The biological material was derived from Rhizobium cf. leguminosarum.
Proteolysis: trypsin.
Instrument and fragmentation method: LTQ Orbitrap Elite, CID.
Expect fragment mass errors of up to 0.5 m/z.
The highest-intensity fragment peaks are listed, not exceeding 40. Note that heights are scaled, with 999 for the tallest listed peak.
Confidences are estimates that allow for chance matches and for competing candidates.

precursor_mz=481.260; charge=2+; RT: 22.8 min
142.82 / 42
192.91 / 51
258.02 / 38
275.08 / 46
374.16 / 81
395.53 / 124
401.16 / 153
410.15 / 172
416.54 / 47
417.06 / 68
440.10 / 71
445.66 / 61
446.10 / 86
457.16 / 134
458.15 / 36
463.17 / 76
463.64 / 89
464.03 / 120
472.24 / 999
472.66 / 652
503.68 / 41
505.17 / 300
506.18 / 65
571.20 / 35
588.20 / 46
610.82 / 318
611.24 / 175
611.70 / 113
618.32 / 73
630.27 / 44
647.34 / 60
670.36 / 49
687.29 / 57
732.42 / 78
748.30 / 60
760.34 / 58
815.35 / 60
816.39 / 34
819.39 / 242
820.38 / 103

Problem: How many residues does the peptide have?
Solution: 9 amino acid residues.

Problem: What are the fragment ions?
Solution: 275.08: y2 +QK, 374.16: y3 +V, 505.17: y4 +M, 618.32: y5 +I, 732.42: y6 +N, 819.39: y7 +S, 410.15: y7^2+, 446.10: y8^2+ +A, 457.16: b5, 588.20: b6 +M, 687.29: b7 +V, 815.35: b8 +Q, 258.02: y2-NH3, 401.16: y7-H2O^2+, 440.10: b5-NH3, 571.20: b6-NH3, 670.36: b7-NH3, 472.24: parent-H2O^2+, 458.15: b5 isotope, 506.18: y4 isotope, 816.39: b8 isotope, 820.38: y7 isotope

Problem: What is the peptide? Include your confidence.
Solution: AASNIMVQK
Match confidence: confident